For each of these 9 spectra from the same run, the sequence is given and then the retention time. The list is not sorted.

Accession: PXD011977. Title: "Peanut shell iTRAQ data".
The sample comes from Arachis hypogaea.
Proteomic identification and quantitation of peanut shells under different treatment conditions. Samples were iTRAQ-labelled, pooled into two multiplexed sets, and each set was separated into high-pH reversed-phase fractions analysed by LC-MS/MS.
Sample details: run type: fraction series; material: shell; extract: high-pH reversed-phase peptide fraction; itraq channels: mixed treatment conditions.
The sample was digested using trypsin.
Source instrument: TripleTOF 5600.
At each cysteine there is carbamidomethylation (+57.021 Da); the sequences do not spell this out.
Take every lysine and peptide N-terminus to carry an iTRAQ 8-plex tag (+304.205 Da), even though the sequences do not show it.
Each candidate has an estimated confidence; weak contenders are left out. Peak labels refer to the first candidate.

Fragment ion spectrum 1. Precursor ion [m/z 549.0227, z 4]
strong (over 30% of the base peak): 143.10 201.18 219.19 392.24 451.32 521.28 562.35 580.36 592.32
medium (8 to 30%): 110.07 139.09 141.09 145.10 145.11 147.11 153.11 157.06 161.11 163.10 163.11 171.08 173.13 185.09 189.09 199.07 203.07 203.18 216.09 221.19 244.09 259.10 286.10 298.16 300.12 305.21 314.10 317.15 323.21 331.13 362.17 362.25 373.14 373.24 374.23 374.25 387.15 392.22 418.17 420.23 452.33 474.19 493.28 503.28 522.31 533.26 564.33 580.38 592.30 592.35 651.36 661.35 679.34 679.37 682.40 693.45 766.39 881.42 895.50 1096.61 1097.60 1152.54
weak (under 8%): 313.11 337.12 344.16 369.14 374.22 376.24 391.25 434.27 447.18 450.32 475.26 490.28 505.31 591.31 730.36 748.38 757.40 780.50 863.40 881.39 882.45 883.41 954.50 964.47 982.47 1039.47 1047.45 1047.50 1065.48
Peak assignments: y1 at 451.32, y2 at 580.36, y3 at 693.45, y4 at 780.50, y5 at 895.50, b1 at 392.24, b2 at 521.28, b3 at 592.32, b4 at 679.37, b5 at 766.39, b6 at 881.42, b7 at 982.47, y1-NH3 at 434.27, y2-H2O at 562.35, b2-H2O at 503.28, b4-H2O at 661.35, b5-H2O at 748.38, b6-H2O at 863.40, b7-H2O at 964.47, b8-H2O at 1065.48, b9-H2O at 1152.54, a2 at 493.28, a3 at 564.33, a4 at 651.36, internal SQD-H2O at 313.11, internal SQD at 331.13, intact tag at 305.21
Match: SEASSDTTSQDSLEK (99%)
tR = 6.4 min

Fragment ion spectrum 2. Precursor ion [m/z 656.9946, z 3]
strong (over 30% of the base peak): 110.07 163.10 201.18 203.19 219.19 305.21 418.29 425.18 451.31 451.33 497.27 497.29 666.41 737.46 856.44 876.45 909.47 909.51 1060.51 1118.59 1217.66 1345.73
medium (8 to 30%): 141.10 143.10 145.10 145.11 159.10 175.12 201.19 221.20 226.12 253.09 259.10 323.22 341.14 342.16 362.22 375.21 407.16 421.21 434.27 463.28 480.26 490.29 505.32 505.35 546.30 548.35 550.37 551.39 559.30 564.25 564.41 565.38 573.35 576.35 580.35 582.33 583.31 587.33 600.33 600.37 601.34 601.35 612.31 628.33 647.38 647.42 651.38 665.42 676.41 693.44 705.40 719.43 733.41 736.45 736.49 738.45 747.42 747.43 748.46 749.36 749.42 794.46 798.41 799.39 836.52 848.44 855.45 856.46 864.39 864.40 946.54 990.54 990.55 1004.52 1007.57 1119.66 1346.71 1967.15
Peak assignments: y1 at 175.12, y4 at 497.29, y5 at 612.31, y6 at 749.36, y7 at 864.40, y9 at 1060.51, b1 at 418.29, b2 at 505.32, b3 at 576.35, b4 at 647.42, b5 at 794.46, b6 at 909.51, y4-NH3 at 480.26, a3 at 548.35, H immonium at 110.07, intact tag at 305.21
Match: LSAAFDPVDHDPQPR (99%)
Probable co-eluting peptide: GTHFEIQVQPQDTVADVK [z=4] - b2 at 463.28, y3 at 665.42, y4 at 736.45, b4 at 747.42, b5 at 876.45
tR = 21.5 min

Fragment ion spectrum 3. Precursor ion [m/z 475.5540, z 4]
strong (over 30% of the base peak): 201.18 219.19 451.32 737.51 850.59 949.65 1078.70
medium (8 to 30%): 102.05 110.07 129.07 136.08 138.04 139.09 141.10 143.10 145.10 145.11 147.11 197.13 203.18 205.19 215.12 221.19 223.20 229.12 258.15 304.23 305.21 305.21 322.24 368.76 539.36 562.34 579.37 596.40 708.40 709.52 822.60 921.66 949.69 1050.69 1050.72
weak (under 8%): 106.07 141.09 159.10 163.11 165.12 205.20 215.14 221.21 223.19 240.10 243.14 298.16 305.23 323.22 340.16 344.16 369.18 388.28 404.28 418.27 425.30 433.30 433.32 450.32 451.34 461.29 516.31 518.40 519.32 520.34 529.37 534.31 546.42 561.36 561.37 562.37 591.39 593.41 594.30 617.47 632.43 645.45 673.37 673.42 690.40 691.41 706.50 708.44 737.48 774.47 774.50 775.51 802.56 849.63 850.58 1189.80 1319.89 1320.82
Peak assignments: y1 at 451.32, y2 at 579.37, y3 at 708.40, b1 at 737.51, b2 at 850.59, b3 at 949.65, b4 at 1078.70, b5 2+ at 596.40, b6 at 1320.82, y1-H2O at 433.30, y2-H2O at 561.36, y2-NH3 at 562.34, y3-H2O at 690.40, y6-H2O 2+ at 516.31, a1 at 709.52, a2 at 822.60, a3 at 921.66, a4 at 1050.69, E immonium at 102.05, intact tag at 305.21
Match: KLVEIEQK (99%)
tR = 14.9 min

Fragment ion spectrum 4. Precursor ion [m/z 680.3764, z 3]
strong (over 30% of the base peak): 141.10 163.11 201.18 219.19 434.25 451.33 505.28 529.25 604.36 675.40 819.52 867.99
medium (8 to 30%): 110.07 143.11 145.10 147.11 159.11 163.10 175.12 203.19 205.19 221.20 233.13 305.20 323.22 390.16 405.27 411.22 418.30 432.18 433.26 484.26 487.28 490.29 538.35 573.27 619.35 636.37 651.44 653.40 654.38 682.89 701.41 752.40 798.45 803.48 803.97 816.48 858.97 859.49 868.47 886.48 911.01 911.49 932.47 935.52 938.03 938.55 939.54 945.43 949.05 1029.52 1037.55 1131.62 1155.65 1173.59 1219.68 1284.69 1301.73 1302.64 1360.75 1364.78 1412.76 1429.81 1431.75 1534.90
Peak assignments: y1 at 451.33, y2 at 538.35, y3 at 651.44, y5 at 819.52, y9 at 1364.78, y9 2+ at 682.89, y11 at 1534.90, y12 2+ at 803.48, b1 at 434.25, b2 at 505.28, b3 at 604.36, b4 at 675.40, b6 at 935.52, b2-H2O at 487.28, internal PYE at 390.16
Match: EAVAPYERPALSK (99%)
tR = 12.5 min

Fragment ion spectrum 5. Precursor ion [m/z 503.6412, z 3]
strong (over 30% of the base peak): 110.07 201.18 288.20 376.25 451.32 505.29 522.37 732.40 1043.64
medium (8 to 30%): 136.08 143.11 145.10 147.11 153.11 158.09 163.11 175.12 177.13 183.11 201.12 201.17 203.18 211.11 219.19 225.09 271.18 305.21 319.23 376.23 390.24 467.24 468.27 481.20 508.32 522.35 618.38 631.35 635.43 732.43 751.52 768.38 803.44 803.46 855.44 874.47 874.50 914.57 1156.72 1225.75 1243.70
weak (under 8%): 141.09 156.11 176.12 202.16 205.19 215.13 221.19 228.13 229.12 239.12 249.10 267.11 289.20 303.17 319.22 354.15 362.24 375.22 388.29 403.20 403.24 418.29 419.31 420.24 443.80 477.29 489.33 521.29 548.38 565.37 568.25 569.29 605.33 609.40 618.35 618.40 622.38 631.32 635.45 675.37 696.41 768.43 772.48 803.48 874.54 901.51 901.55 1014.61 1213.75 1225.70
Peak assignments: y1 at 451.32, y2 at 522.35, y3 at 635.45, b1 at 376.25, b2 at 505.29, b3 at 618.38, b4 at 732.43, b5 at 803.46, b6 at 874.50, y3-NH3 at 618.40, y6-NH3 at 874.54, a2 at 477.29, intact tag at 305.21
Match: AELNAAIAK (99%)
tR = 14.0 min

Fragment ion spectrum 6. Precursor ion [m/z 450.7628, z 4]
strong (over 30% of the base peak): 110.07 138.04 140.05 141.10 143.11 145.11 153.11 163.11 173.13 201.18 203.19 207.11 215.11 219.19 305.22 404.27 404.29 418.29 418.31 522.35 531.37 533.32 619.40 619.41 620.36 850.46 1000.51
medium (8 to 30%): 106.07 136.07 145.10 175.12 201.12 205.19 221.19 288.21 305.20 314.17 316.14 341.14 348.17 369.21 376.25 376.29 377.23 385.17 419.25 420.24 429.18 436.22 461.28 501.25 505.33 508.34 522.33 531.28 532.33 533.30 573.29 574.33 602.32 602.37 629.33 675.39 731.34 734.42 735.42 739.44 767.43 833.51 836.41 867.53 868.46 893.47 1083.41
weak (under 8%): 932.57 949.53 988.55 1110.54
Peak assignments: y2 at 522.35, y3 at 619.41, y4 at 734.42, y5 at 833.51, y6 at 932.57, b1 at 404.29, b2 at 533.32, b3 at 620.36, b4 at 767.43, b5 at 868.46, y3-NH3 at 602.37, b3-H2O at 602.32, b5-H2O at 850.46, b6-H2O at 949.53, a1 at 376.29, a2 at 505.33, a4 at 739.44, internal VVD at 314.17
Match: VESFTVVDPAK (99%)
tR = 25.3 min

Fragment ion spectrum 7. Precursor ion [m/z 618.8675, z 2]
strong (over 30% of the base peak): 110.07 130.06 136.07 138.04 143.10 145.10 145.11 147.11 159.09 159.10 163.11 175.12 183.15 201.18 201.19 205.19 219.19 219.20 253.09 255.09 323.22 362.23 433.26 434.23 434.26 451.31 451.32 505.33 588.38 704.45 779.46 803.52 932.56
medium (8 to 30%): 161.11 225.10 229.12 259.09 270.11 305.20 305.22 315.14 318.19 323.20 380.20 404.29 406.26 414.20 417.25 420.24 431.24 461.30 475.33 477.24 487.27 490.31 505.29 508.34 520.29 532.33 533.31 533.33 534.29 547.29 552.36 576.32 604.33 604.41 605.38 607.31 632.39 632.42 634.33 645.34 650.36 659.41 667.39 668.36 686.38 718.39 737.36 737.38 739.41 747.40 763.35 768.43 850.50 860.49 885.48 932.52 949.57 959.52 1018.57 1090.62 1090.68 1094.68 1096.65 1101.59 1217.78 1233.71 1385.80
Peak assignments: y1 at 175.12, y5 at 605.38, y6 at 704.45, y7 at 803.52, b1 at 434.26, b2 at 533.33, b3 at 632.39, b4 at 779.46, b5 at 850.50, b6 at 949.57, a1 at 406.26, a2 at 505.33, a3 at 604.41
Match: EVVFAVLR (99%)
tR = 34.5 min

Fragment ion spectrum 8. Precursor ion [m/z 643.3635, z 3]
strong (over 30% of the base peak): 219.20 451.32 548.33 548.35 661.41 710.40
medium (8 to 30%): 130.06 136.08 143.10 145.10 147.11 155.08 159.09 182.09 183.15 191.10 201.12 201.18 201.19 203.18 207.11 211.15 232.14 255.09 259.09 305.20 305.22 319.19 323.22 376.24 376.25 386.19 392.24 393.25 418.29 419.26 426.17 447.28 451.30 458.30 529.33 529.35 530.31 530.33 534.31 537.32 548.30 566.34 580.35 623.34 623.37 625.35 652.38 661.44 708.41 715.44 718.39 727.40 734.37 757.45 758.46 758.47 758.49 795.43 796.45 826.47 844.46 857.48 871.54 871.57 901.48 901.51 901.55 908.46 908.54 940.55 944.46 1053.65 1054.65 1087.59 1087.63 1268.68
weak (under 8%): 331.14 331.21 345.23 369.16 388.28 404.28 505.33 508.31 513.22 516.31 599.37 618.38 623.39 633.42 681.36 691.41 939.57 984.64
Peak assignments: y1 at 451.32, y2 at 566.34, y3 at 623.37, y4 at 710.40, y5 at 857.48, b1 at 376.25, b2 at 447.28, b3 at 548.33, b4 at 661.41, b5 at 758.47, b6 at 871.57, b7 at 984.64, y9-H2O 2+ at 625.35, b3-H2O at 530.33, b8-H2O at 1053.65, a4 at 633.42
Match: AATLPLLSFSGDK (99%)
tR = 38.8 min

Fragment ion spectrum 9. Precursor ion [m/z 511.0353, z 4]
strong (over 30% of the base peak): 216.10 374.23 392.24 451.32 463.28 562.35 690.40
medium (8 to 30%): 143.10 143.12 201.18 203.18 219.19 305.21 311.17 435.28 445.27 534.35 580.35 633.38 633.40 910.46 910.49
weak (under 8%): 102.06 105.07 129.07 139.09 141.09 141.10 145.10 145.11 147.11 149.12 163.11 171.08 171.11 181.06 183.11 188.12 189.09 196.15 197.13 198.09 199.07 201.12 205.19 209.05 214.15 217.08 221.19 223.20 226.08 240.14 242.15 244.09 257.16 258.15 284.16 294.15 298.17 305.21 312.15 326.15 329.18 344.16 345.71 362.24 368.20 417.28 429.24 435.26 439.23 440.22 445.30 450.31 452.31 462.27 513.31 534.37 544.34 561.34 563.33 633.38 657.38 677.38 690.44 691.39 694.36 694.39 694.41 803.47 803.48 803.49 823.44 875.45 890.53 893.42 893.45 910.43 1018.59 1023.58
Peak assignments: y1 at 451.32, y2 at 580.35, y3 at 694.41, y4 at 823.44, y5 at 910.49, y6 at 1023.58, b1 at 392.24, b2 at 463.28, b3 at 562.35, b4 at 633.38, b5 at 690.40, b6 at 803.49, b7 at 890.53, b8 at 1018.59, y2-NH3 at 563.33, y3-NH3 at 677.38, y5-NH3 at 893.45, b2-H2O at 445.27, b3-H2O at 544.34, a2 at 435.28, a3 at 534.35, internal AG at 129.07, internal AV-CO at 143.12, internal AV at 171.11, internal LS-H2O at 183.11, internal SE-CO at 189.09, internal SQ-H2O at 198.09, internal SE-H2O at 199.07, internal LS at 201.12, internal QI-CO at 214.15, internal SQ at 216.10, internal SE at 217.08, internal EN-H2O at 226.08, internal GLS-H2O at 240.14, internal QI at 242.15, internal EN at 244.09, internal GLS at 258.15, internal LSQ-H2O at 311.17, internal LSQ at 329.18, E immonium at 102.06, intact tag at 305.21
Match: SAVAGLSQISENEK (99%)
tR = 18.7 min